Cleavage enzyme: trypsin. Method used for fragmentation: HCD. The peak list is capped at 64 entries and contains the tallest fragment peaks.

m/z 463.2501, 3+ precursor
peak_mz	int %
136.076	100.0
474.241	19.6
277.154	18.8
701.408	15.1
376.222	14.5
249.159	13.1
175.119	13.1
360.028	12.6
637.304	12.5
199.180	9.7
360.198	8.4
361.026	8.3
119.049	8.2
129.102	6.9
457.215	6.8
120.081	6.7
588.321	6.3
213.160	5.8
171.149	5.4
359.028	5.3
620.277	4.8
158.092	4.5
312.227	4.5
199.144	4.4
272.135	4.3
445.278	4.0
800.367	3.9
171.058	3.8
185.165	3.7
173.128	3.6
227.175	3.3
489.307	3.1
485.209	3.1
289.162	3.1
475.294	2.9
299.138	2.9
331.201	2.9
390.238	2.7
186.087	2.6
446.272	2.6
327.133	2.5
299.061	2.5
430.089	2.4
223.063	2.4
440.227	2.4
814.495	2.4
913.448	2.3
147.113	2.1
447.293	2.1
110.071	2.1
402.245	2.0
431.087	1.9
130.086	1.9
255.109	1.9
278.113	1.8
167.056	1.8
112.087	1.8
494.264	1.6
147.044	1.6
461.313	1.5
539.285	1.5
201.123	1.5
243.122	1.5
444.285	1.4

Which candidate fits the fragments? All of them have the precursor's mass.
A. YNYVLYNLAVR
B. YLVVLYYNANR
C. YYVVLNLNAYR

Which one? B, YLVVLYYNANR. In terms of matched b and y ions, the counts are 2 for A, 10 for B and 2 for C.

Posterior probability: 99%
Fragment assignments: imm. Y (136.076), y4 (474.241), b2 (277.154), b3 (376.222), a2 (249.159), y1 (175.119), y5 (637.304), y3 (360.198), y4-NH3 (457.215), int LV (213.160), int VV-CO (171.149), y5-NH3 (620.277), y1-NH3 (158.092), int LVV (312.227), int VV (199.144), y2-NH3 (272.135), y6 (800.367), int LV-CO (185.165), y2 (289.162), b4 (475.294), int YY-CO (299.138), int NA (186.087), int YY (327.133), y7 (913.448), a4 (447.293), int YN (278.113), imm. R-NH3 (112.087), int VLYY (539.285)